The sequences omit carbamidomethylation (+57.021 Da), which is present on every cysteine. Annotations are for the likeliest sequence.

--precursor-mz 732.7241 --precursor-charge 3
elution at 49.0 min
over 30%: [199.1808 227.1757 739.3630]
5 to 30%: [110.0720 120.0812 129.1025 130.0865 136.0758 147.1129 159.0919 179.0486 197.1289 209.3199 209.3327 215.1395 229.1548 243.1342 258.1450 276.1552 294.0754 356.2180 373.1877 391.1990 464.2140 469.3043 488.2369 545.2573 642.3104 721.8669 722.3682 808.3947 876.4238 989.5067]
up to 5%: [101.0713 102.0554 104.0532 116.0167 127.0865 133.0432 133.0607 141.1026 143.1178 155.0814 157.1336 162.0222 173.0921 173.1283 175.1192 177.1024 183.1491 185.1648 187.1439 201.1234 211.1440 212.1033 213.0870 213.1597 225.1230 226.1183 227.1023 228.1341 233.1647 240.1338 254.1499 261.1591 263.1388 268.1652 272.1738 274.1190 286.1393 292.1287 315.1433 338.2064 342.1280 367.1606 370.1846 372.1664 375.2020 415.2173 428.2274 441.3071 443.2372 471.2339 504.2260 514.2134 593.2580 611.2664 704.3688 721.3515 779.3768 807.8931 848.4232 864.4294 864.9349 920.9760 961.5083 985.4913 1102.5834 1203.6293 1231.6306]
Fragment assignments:
* 102.0554 = imm. E
* 127.0865 = internal PG-28
* 129.1025 = y1-18
* 130.0865 = y1-17
* 136.0758 = imm. Y
* 147.1129 = y1
* 155.0814 = internal PG
* 183.1491 = internal LP-28
* 199.1808 = a2
* 211.1440 = internal LP
* 213.0870 = internal PD
* 215.1395 = internal IE-28
* 225.1230 = internal IE-18
* 227.1757 = b2
* 243.1342 = internal IE
* 258.1450 = y2-18
* 276.1552 = y2
* 286.1393 = internal LGD
* 338.2064 = b3-18
* 342.1280 = internal PDE
* 356.2180 = b3
* 367.1606 = internal PGPD
* 370.1846 = y7^2
* 428.2274 = internal GVDR
* 441.3071 = a4
* 464.2140 = internal PPGPD
* 469.3043 = b4
* 488.2369 = y4
* 545.2573 = y5
* 593.2580 = internal PPGPDE
* 642.3104 = y6
* 721.3515 = y7-18
* 721.8669 = y13^2
* 722.3682 = y13^2 iso1
* 739.3630 = y7
* 779.3768 = y14^2
* 807.8931 = y15^2
* 808.3947 = y15^2 iso1
* 864.4294 = y16^2
* 864.9349 = y16^2 iso1
* 920.9760 = y17^2
* 985.4913 = y18^2
Call: LIELLGDGVDRYLPPGPDEK - 99%
Mods: none
Elemental formula: C99H158N24O32
Theoretical neutral mass: 2195.1474 Da
Mass error: +1.4 ppm
Explained intensity: 63%
Measured neutral mass: 2195.150 Da

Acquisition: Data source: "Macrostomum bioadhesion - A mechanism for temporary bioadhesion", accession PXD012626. The specimen is from Macrostomum lignano. The digest was prepared with trypsin. Precursors were fragmented using HCD; instrument: Q Exactive.